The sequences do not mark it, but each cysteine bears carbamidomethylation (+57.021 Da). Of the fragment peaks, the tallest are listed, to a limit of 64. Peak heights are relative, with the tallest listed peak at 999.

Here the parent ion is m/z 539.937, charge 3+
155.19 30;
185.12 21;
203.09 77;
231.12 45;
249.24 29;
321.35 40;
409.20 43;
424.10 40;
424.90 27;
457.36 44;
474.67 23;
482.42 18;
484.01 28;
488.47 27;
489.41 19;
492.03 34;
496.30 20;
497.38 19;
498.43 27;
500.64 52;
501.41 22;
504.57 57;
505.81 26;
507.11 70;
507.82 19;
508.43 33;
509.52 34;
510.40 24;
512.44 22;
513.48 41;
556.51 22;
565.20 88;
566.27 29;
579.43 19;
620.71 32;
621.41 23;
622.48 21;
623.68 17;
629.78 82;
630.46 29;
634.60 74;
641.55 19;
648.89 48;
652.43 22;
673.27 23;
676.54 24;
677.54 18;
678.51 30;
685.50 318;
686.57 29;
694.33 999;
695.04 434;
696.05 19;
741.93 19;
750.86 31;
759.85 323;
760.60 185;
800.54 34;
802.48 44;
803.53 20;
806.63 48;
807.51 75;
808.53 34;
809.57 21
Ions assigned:
185.12,y1
321.35,y2
694.33,y5
565.20,y9(2+)
629.78,y10(2+)
759.85,y12(2+)
231.12,b2
685.50,y11-H2O(2+)
203.09,a2
Suggested sequence: VMEEEGLK(+8)DEEK(+8)R(+10)
Posterior probability: 0.99
Other candidates: none
Calculated monoisotopic mass: 1616.7926 Da; Bonds covered: 7 of 12; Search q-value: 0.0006; Protein match: Serine/threonine-protein kinase 38 (Stk38, Q91VJ4); Protein's organism: Mus musculus; Neutral mass: 1616.789 Da

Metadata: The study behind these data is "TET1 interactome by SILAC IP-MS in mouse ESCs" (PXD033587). Taxon: Mus musculus. Recorded for this sample: material: embryonic stem cells; silac mix: empty vector IP (light) vs Tet1 FLAG IP (heavy). Digestion was done with trypsin. Mass spectrometer LTQ Orbitrap Velos, fragmentation CID. Fragments were measured at unit resolution, so match them within 0.5 m/z.